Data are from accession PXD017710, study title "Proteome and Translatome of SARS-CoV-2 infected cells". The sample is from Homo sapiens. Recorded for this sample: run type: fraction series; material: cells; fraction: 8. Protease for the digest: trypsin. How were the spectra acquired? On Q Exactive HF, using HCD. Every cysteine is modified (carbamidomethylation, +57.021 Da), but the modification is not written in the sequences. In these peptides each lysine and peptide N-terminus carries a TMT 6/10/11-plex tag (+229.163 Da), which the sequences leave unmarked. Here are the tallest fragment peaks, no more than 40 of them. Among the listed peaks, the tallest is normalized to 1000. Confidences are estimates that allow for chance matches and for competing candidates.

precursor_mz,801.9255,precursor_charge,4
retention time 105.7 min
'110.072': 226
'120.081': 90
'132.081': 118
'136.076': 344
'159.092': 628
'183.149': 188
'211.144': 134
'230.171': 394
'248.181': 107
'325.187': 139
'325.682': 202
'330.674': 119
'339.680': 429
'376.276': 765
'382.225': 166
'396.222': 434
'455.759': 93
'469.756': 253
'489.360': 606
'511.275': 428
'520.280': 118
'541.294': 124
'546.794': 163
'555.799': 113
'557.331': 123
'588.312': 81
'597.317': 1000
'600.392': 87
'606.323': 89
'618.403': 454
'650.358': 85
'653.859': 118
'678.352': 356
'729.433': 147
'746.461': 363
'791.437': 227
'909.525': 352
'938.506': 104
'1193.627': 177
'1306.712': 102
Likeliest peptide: HSSHLFTATIPLNGTSDTWYQELK (very strong)
Modified residues: only the fixed ones
Theoretical neutral mass: 3203.6657 Da
Cleavages seen: 12 of 23
From protein: Tight junction protein ZO-3 (TJP3, O95049)
Order taken from the database: H1-S3, I10-W19
Peak assignments:
immonium H: 110.07
immonium F: 120.08
immonium Y: 136.08
immonium W: 159.09
internal IP-28: 183.15
internal IP: 211.14
cleaved tag: 230.17
internal PLN: 325.19
b4-18(2+): 330.67
b4(2+): 339.68
y1: 376.28
b5(2+): 396.22
b6(2+): 469.76
y2: 489.36
b7-18(2+): 511.28
b7(2+): 520.28
b3: 541.29
b8-18(2+): 546.79
b8(2+): 555.80
b9-18(2+): 597.32
y3-18: 600.39
b9(2+): 606.32
y3: 618.40
a4: 650.36
b10-18(2+): 653.86
b4: 678.35
y4-17: 729.43
y4: 746.46
b5: 791.44
y5: 909.53
b6: 938.51
b9-18: 1193.63
b10-18: 1306.71